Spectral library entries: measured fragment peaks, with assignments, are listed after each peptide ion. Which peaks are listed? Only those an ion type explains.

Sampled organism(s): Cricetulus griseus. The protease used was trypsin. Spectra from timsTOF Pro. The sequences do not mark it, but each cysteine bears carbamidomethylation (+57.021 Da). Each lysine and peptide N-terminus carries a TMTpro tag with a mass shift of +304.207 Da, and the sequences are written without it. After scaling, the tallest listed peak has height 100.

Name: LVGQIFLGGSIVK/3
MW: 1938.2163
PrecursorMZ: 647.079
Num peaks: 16
120.080 53 F immonium
418.298 8 b1
451.320 13 y1
517.370 21 b2
550.390 32 y2
574.392 10 b3
674.447 11 a4
702.443 100 b4
750.496 12 y4
798.499 2 b5-NH3
807.522 3 y5
815.525 29 b5
864.538 16 y6
934.608 2 a6
962.611 8 b6
977.627 2 y7
Confidence in the match: confident